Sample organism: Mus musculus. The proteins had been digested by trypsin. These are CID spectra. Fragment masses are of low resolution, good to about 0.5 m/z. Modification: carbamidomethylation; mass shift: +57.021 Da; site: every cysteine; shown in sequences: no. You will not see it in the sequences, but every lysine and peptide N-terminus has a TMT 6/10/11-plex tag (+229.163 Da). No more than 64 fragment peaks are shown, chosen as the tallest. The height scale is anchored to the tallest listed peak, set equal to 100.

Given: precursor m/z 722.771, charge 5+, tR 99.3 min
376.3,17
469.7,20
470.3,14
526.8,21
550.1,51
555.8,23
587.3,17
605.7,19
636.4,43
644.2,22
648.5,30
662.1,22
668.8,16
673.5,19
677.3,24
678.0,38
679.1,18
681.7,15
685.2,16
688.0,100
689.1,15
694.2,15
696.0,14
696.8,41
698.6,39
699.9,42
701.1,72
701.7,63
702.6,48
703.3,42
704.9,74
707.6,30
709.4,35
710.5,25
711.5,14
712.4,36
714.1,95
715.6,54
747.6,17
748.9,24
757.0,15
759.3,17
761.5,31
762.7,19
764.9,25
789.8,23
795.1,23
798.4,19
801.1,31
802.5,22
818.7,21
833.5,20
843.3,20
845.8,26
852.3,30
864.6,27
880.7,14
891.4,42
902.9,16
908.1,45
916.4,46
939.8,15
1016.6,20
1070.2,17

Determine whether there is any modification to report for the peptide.
No, nothing to report.

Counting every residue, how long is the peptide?
A total of 29 residues.

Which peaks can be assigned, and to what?
852.3 = y14++; 916.4 = y15++ +Q; 833.5 = b13++; 1016.6 = y17++ or y26+++

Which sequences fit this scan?
DFAVLEDHTLAHSLQEQEIEHHLASNIQR 95%